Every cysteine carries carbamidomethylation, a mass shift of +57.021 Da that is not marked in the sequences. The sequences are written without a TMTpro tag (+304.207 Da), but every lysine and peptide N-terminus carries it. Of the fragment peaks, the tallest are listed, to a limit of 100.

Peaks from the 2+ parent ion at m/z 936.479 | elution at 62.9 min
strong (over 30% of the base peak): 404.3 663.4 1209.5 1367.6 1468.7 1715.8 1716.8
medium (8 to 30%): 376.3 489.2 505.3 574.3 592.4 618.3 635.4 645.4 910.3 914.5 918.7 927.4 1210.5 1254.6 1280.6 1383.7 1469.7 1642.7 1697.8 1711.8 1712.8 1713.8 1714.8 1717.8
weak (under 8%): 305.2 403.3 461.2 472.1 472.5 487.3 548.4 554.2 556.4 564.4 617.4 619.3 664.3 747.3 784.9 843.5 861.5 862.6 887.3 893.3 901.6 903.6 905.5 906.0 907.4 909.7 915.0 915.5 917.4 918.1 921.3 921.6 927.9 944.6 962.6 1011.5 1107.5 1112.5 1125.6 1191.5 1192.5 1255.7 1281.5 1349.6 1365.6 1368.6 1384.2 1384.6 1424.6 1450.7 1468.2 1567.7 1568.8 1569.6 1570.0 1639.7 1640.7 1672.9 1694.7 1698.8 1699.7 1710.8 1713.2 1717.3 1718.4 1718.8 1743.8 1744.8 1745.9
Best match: VTSAPTTYEEWQR
Probability correct: 99%
Mods: only the fixed ones
Elemental formula: C77[13C]7H127N19[15N]2O27
Theoretical neutral mass: 1870.9386 Da
Share of listed intensity explained: 61%
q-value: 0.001
Protein match: Uncharacterized protein (KY5_6407c, A0A291QJ05)
Location: 103-115
Cleavage: one end was not made by the enzyme
Order not fixed by the main ion series: none
Assignments: [(376.3, "a1"), (404.3, "b1"), (487.3, "b2-H2O"), (489.2, "y3"), (505.3, "b2"), (564.4, "a3"), (574.3, "b3-H2O"), (592.4, "b3"), (618.3, "y4"), (619.3, "y4 iso1"), (635.4, "a4"), (645.4, "b4-H2O"), (663.4, "b4"), (664.3, "b4 iso1"), (747.3, "y5"), (843.5, "b6-H2O"), (861.5, "b6"), (862.6, "b6 iso1"), (910.3, "y6"), (927.4, "parent-H2O++"), (944.6, "b7-H2O"), (962.6, "b7"), (1011.5, "y7"), (1107.5, "b8-H2O"), (1112.5, "y8"), (1125.6, "b8"), (1191.5, "y9-H2O"), (1209.5, "y9"), (1210.5, "y9 iso1"), (1254.6, "b9"), (1255.7, "b9 iso1"), (1280.6, "y10"), (1281.5, "y10 iso1"), (1349.6, "y11-H2O"), (1367.6, "y11"), (1368.6, "y11 iso1"), (1383.7, "b10"), (1450.7, "y12-H2O"), (1468.7, "y12"), (1469.7, "y12 iso1"), (1569.6, "b11"), (1697.8, "b12"), (1698.8, "b12 iso1")]

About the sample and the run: Sample source (organism): Streptomyces formicae. The sample was digested using trypsin. Fragmentation was carried out by CID, with Orbitrap Eclipse as the instrument. Fragment masses are of low resolution, good to about 0.5 m/z.